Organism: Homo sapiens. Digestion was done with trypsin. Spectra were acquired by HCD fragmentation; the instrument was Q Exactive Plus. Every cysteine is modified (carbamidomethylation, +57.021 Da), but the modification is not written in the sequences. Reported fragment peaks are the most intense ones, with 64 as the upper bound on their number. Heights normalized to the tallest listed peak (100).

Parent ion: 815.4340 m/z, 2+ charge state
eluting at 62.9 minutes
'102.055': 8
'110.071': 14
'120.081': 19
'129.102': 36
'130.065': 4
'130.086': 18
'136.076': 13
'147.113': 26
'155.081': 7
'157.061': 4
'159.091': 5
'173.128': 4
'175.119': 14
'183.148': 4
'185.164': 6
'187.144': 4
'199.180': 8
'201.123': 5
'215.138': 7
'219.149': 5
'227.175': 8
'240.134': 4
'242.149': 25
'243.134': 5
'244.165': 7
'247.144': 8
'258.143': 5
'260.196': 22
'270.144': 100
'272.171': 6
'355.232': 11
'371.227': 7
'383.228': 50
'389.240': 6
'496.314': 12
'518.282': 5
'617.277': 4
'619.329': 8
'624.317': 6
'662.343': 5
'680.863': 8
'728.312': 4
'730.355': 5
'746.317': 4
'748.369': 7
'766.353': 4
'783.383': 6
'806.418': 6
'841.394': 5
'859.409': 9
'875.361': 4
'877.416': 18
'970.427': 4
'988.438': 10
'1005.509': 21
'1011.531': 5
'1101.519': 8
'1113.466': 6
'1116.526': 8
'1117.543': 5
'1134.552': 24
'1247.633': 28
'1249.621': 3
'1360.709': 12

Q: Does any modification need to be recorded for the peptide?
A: Yes, it carries formylation on the N-terminus.

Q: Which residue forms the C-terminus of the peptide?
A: Lysine, symbol K.

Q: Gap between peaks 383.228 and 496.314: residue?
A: They sit 113.086 apart, and that matches leucine or isoleucine (L/I) (residue mass 113.084).

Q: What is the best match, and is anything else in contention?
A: (fo)-QIILEKEETEELK
Match confidence: very likely
Runners-up: none

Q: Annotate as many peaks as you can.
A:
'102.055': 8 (imm. E)
'110.071': 14 (unassigned)
'120.081': 19 (unassigned)
'129.102': 36 (y1-H2O)
'130.065': 4 (unassigned)
'130.086': 18 (y1-NH3)
'136.076': 13 (unassigned)
'147.113': 26 (y1)
'155.081': 7 (unassigned)
'157.061': 4 (b1)
'159.091': 5 (unassigned)
'173.128': 4 (unassigned)
'175.119': 14 (unassigned)
'183.148': 4 (unassigned)
'185.164': 6 (unassigned)
'187.144': 4 (unassigned)
'199.180': 8 (internal II-CO)
'201.123': 5 (unassigned)
'215.138': 7 (internal LE-CO)
'219.149': 5 (unassigned)
'227.175': 8 (internal II)
'240.134': 4 (internal EK-H2O)
'242.149': 25 (a2)
'243.134': 5 (internal LE)
'244.165': 7 (unassigned)
'247.144': 8 (unassigned)
'258.143': 5 (internal EK)
'260.196': 22 (y2)
'270.144': 100 (b2)
'272.171': 6 (unassigned)
'355.232': 11 (a3)
'371.227': 7 (y3-H2O)
'383.228': 50 (b3)
'389.240': 6 (y3)
'496.314': 12 (b4)
'518.282': 5 (y4)
'617.277': 4 (unassigned)
'619.329': 8 (y5)
'624.317': 6 (y10^2)
'662.343': 5 (unassigned)
'680.863': 8 (y11^2)
'728.312': 4 (unassigned)
'730.355': 5 (y6-H2O)
'746.317': 4 (unassigned)
'748.369': 7 (y6)
'766.353': 4 (unassigned)
'783.383': 6 (unassigned)
'806.418': 6 (precursor-H2O^2)
'841.394': 5 (unassigned)
'859.409': 9 (y7-H2O)
'875.361': 4 (unassigned)
'877.416': 18 (y7)
'970.427': 4 (unassigned)
'988.438': 10 (unassigned)
'1005.509': 21 (y8)
'1011.531': 5 (b8)
'1101.519': 8 (unassigned)
'1113.466': 6 (unassigned)
'1116.526': 8 (unassigned)
'1117.543': 5 (unassigned)
'1134.552': 24 (y9)
'1247.633': 28 (y10)
'1249.621': 3 (unassigned)
'1360.709': 12 (y11)

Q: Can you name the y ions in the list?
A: y1, y2, y3, y4, y5, y6, y7, y8, y9, y10 and y11.

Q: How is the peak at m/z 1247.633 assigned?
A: The ion y10 gives the peak at m/z 1247.633; it corresponds to the last 10 residues (LEKEETEELK), charge 1+.

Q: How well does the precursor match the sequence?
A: Calculated m/z: 815.4327; error: +1.6 ppm.

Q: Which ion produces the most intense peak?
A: It is b2 at m/z 270.144: the first 2 residues (QI), charge 1+.